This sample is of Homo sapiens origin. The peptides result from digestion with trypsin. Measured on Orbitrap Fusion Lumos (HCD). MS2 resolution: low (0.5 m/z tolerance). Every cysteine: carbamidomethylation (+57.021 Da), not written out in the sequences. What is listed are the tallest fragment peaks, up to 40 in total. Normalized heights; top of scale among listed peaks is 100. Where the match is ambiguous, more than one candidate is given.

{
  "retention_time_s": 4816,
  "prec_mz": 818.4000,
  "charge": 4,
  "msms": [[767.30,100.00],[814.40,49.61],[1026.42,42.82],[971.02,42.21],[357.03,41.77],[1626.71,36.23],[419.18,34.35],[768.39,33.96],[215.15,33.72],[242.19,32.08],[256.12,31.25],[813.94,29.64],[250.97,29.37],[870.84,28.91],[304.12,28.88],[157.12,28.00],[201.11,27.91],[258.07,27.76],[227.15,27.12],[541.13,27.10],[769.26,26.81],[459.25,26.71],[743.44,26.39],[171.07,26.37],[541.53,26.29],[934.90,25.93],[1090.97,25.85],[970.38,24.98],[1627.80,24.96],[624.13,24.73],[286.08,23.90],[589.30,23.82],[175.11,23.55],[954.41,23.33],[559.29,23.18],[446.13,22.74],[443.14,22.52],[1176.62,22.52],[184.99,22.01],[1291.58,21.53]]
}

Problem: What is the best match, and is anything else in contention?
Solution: TSDAALLAAYILQAEIGDYDSGKHPEGYSSK [0.99]

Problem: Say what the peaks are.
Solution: 767.30 (y7); 814.40 (b9); 1626.71 (y15); 768.39 (y7 13C); 870.84 (y16++); 304.12 (b3); 541.13 (y5); 743.44 (b8); 171.07 (b2-H2O); 934.90 (y17++); 1090.97 (y20++); 970.38 (y18++); 1627.80 (y15 13C); 286.08 (b3-H2O); 559.29 (b6); 446.13 (b5); 1176.62 (y11); 1291.58 (y12)

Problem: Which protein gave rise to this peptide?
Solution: FERM domain-containing protein 5 (FRMD5, Q7Z6J6), residues 130 to 160.

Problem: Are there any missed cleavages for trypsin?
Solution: The number of missed sites is 1: after K23.

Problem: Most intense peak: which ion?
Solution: m/z 767.30 = y7; the last 7 residues (PEGYSSK), charge 1+.